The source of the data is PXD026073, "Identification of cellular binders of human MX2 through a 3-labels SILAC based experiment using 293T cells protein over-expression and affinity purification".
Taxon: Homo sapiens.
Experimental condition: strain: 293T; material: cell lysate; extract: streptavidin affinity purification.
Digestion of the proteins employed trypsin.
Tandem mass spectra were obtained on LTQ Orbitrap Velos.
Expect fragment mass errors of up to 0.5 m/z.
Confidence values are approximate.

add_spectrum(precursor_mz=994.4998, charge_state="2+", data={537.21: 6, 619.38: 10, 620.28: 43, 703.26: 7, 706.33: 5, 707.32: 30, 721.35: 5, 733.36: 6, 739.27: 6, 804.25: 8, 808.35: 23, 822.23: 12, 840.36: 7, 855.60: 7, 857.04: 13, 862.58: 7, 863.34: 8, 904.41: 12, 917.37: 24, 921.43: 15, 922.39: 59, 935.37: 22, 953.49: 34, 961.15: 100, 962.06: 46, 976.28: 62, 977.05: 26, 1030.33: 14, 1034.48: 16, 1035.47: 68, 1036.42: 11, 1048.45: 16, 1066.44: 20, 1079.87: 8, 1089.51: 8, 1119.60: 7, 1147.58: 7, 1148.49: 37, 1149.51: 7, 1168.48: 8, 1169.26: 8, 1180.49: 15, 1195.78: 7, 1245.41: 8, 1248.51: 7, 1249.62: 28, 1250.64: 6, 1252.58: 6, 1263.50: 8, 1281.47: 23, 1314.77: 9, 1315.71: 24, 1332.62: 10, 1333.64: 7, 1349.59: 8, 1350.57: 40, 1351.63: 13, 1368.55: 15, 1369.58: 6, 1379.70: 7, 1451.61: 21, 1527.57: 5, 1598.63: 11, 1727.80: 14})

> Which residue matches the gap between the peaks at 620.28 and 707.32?
The separation is 87.04, consistent with serine (S) at residue mass 87.03.

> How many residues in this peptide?
Length: 17 residues.

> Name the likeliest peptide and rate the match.
1. IM(ox)EFTTTLLNTSPEGWK(+4) - almost certain, 99%

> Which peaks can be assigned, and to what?
620.28 is y5; 707.32 is y6; 808.35 is y7; 922.39 is y8; 1035.47 is y9; 1148.49 is y10; 1249.62 is y11; 1350.57 is y12; 1451.61 is y13; 1598.63 is y14; 1727.80 is y15; 537.21 is b4; 739.27 is b6; 840.36 is b7; 953.49 is b8; 1066.44 is b9; 1180.49 is b10; 1281.47 is b11; 1368.55 is b12; 904.41 is y8-H2O; 1332.62 is y12-H2O; 721.35 is b6-H2O; 822.23 is b7-H2O; 935.37 is b8-H2O; 1048.45 is b9-H2O; 1263.50 is b11-H2O; 1036.42 is y9+i; 1149.51 is y10+i; 1250.64 is y11+i; 1351.63 is y12+i; 1369.58 is b12+i

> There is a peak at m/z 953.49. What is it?
The m/z 953.49 peak is b8, meaning the first 8 residues (IMEFTTTL), charge 1+.